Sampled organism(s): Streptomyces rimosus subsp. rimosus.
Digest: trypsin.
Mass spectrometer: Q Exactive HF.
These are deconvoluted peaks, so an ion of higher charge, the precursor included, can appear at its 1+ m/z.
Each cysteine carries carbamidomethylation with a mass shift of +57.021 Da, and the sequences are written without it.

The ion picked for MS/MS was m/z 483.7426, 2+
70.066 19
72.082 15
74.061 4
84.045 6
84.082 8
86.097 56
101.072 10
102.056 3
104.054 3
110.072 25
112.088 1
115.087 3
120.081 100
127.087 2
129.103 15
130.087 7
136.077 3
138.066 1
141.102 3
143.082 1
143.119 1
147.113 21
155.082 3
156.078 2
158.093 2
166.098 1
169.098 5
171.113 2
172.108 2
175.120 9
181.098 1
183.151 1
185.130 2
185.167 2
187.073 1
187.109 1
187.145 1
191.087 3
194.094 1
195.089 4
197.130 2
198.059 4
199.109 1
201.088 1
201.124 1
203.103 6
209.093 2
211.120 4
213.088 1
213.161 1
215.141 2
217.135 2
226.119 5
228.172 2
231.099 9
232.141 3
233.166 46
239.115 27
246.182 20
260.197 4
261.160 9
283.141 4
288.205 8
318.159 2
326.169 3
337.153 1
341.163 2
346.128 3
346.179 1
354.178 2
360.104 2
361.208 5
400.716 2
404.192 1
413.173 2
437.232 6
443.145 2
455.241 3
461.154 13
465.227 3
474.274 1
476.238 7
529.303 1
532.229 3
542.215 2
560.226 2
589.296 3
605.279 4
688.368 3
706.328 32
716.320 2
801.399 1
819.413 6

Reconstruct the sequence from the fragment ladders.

Precursor: m/z 483.7426; charge: 2+; neutral mass: 965.471 Da.

y ladder from the C-terminus, baseline water + proton = 19.018:
y1 147.113: +128.095 = K
y2 246.182: +99.069 = V
y3 361.208: +115.026 = D
y4 476.238: +115.030 = D
y5 605.279: +129.041 = E
y6 706.328: +101.049 = T
y7 819.413: +113.085 = L/I
Delta mass, final y ion to intact peptide (MH+): 147.06 = F

Matched peptide: FLTEDDVK. Calculated mass: 965.471 Da. The steps do not tell L from I, so the letters chosen there are not shown by the ladders.

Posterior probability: 99%
Fragment assignments: Imm-V 72.082; Imm-T 74.061; Imm-E-H2O 84.045; Imm-K-NH3 84.082; Imm-L/I 86.097; Imm-E 102.056; Imm-F 120.081; y(1)-H2O 129.103; y(1)-NH3 130.087; y(1) 147.113; int. LT-CO 187.145; int. LT-H2O 197.130; int. TE-CO 203.103; int. TE-H2O 213.088; int. LT 215.141; y(2)-H2O 228.172; int. TE 231.099; a(2) 233.166; y(2) 246.182; b(2) 261.160; int. TED 346.128; int. EDD 360.104; y(3) 361.208; int. TEDD 461.154; y(4) 476.238; y(5) 605.279; y(6) 706.328; y(7)-H2O 801.399; y(7) 819.413